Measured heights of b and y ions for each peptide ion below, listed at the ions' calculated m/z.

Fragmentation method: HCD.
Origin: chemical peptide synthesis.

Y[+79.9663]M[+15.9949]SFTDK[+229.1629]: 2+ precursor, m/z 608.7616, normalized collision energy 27
376.276 26 y1
391.072 95 b2
478.104 14 b3
487.247 5 y6 2+
491.303 31 y2
592.350 73 y3
625.173 3 b4
726.220 2 b5
739.419 30 y4
826.451 100 y5
841.247 1 b6

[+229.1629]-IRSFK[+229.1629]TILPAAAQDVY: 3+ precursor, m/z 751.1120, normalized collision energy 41
182.081 20 y1
250.181 2 b2 2+
281.150 6 y2
343.254 4 b1
367.232 1 b4 2+
499.355 3 b2
545.860 5 b5 2+
596.384 31 b6 2+
652.926 77 b7 2+
709.468 100 b8 2+
733.456 1 b4
757.995 19 b9 2+
793.513 62 b10 2+
829.032 31 b11 2+
864.550 9 b12 2+
928.580 2 b13 2+
986.093 9 b14 2+
1304.845 3 b7
1417.930 3 b8

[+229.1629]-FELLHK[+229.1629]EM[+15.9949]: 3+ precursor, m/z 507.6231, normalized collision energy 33
166.053 3 y1
295.096 4 y2
377.239 4 b1
395.210 31 y4 2+
435.258 30 b5 2+
451.752 4 y5 2+
506.281 33 b2
508.294 100 y6 2+
613.887 17 b6 2+
619.365 56 b3
652.354 20 y3
678.408 5 b7 2+
732.449 57 b4
789.413 9 y4
869.508 2 b5

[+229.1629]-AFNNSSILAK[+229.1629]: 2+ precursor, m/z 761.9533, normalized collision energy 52
301.207 100 b1
376.276 22 y1
447.313 14 y2
448.276 24 b2
560.397 6 y3
562.319 20 b3
676.362 15 b4
763.394 9 b5
850.426 5 b6

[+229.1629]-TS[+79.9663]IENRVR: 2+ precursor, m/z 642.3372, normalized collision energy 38
175.119 99 y1
274.187 33 y2
331.218 100 b1
430.288 18 y3
498.216 8 b2
544.331 59 y4
673.374 13 y5
740.343 11 b4
786.458 24 y6

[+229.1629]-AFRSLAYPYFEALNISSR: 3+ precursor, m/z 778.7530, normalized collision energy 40
175.119 69 y1
262.151 16 y2
301.207 19 b1
302.692 31 b3 2+
346.208 18 b4 2+
349.183 24 y3
402.750 26 b5 2+
438.269 55 b6 2+
445.241 7 y8 2+
448.276 12 b2
462.267 22 y4
519.800 70 b7 2+
568.327 76 b8 2+
576.310 44 y5
604.377 6 b3
649.858 72 b9 2+
689.394 42 y6
691.409 9 b4
723.393 41 b10 2+
760.431 97 y7
787.914 89 b11 2+
804.493 15 b5
823.432 48 b12 2+
875.530 47 b6
879.974 8 b13 2+
889.474 74 y8
936.996 9 b14 2+
1017.526 3 y17 2+
1036.542 100 y9
1037.054 3 b16 2+
1038.593 61 b7
1080.570 8 b17 2+
1199.605 55 y10
1296.658 82 y11
1445.778 3 b10
1459.722 10 y12
1530.759 6 y13
1574.820 3 b11
1643.843 4 y14
1645.858 3 b12
1730.875 5 y15

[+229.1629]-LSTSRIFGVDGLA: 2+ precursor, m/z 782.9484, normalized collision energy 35
203.139 2 y2
343.254 14 b1
430.286 4 b2
444.279 2 b6 2+
517.813 3 b7 2+
531.334 3 b3
546.324 4 b8 2+
595.858 5 b9 2+
618.366 2 b4
653.372 100 b10 2+
681.883 22 b11 2+
738.425 16 b12 2+
1034.563 2 y10
1135.611 3 y11
1222.643 11 y12
1305.736 2 b10
1362.758 2 b11

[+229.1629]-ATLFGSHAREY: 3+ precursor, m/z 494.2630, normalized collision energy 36
182.081 3 y1
301.207 11 b1
338.164 34 y5 2+
381.680 11 y6 2+
402.255 59 b2
410.191 10 y7 2+
467.225 8 y3
472.264 2 b7 2+
483.725 8 y8 2+
515.339 100 b3
538.262 55 y4
585.833 2 b9 2+
662.407 15 b4
675.321 27 y5
719.429 25 b5
762.353 16 y6
806.461 15 b6
819.374 42 y7
966.443 13 y8

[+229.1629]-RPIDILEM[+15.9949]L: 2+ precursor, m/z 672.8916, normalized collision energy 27
279.137 33 y2
356.221 26 b4 2+
386.271 15 b1
408.180 11 y3
412.763 7 b5 2+
469.305 11 b6 2+
521.264 4 y4
533.827 59 b7 2+
596.408 4 b3
607.344 100 b8 2+
634.348 11 y5
711.435 26 b4
824.519 7 b5
937.603 15 b6
959.512 4 y8
1066.646 19 b7